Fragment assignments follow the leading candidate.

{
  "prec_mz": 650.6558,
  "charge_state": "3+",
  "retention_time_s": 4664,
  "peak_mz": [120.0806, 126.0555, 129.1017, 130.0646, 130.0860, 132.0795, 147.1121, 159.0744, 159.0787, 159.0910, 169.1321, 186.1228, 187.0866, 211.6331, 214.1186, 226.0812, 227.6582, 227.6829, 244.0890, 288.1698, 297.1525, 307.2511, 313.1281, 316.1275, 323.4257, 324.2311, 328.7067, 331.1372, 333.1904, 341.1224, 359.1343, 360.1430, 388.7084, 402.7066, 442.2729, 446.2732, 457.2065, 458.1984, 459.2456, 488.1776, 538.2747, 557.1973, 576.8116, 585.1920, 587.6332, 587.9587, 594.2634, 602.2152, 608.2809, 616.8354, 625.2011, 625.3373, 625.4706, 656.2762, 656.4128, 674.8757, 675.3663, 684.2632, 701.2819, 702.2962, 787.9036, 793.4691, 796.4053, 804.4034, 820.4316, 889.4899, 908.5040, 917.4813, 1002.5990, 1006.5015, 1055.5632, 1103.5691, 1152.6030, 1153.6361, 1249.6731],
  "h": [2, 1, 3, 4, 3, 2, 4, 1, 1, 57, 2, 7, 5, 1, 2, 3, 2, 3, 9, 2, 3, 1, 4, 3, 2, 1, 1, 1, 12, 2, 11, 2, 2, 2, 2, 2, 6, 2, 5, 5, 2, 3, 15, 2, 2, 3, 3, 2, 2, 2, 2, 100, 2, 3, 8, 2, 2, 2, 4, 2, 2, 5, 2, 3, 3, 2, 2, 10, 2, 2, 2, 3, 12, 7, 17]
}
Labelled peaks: 120.0806 -> imm F, 129.1017 -> y1-H2O, 130.0860 -> y1-NH3, 147.1121 -> y1, 159.0910 -> imm W, 186.1228 -> internal-NV-CO, 214.1186 -> internal-NV, 316.1275 -> internal-WE, 328.7067 -> y5^2, 331.1372 -> a3, 333.1904 -> y2, 341.1224 -> b3-H2O, 359.1343 -> b3, 446.2732 -> y3, 457.2065 -> internal-PPFD, 488.1776 -> b4, 576.8116 -> y9^2, 585.1920 -> b5-NH3, 594.2634 -> internal-PPFDH, 602.2152 -> b5, 616.8354 -> y10-NH3^2, 625.3373 -> y10^2, 656.4128 -> y5, 674.8757 -> y11^2, 684.2632 -> b6-NH3, 701.2819 -> b6, 787.9036 -> y13-NH3^2, 793.4691 -> y6, 796.4053 -> y13^2, 908.5040 -> y7, 1055.5632 -> y8, 1152.6030 -> y9, 1249.6731 -> y10
Assignment: DGWENVPPFDHPLIWK
Assignment confidence: almost certain
Modifications: none
Formula: C94H128N22O24
Theoretical neutral mass: 1948.9472 Da
Bond coverage: 12 of 15
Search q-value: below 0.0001
Protein match: Serine dehydratase-like (SDSL, Q96GA7)
Protein positions: 134-149
Taxon: Homo sapiens
Order not shown by the fragments: D1-W3, P12-L13

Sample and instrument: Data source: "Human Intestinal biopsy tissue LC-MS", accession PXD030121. Organism: Homo sapiens. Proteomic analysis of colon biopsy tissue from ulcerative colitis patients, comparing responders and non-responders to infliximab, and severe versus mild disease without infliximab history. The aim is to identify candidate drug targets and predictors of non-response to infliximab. Protease for the digest: trypsin. Acquisition details: instrument Orbitrap Exploris 480, fragmentation HCD.